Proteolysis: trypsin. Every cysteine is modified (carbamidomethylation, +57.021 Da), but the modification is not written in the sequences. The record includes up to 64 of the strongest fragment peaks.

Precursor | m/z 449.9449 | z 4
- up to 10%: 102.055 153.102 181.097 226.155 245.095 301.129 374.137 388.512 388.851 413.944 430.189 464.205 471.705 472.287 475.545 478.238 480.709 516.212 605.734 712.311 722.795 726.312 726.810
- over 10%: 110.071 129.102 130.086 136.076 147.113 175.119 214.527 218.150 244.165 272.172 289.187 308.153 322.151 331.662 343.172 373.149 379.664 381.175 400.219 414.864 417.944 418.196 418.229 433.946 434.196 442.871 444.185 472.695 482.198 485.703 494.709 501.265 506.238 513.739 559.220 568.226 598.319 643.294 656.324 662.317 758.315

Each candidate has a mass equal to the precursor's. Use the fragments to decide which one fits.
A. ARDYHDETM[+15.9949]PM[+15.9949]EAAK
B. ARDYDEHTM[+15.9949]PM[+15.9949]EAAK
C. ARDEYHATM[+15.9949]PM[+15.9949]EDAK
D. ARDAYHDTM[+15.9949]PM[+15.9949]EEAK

Option A, ARDYHDETM[+15.9949]PM[+15.9949]EAAK. Matched b and y ion counts: 15 for A, 11 for B, 3 for C and 3 for D.

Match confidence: 0.99
Labelled peaks:
147.113: y1
218.150: y2
289.187: y3
418.229: y4
662.317: y6
331.662: y6 2+
343.172: b3
506.238: b4
643.294: b5
322.151: b5 2+
758.315: b6
379.664: b6 2+
444.185: b7 2+
494.709: b8 2+
568.226: b9 2+
129.102: y1-H2O
130.086: y1-NH3
400.219: y4-H2O
501.265: y5-CH4SO
598.319: y6-CH4SO
485.703: b8-H2O 2+
559.220: b9-H2O 2+
478.238: a4
433.946: precursor-CH4SO 4+
245.095: int M[+15.9949]P
301.129: int YH
374.137: int PM[+15.9949]E
516.212: int PM[+15.9949]EAA
102.055: immonium E
110.071: immonium H
136.076: immonium Y
434.196: precursor-CH4SO 4+ iso1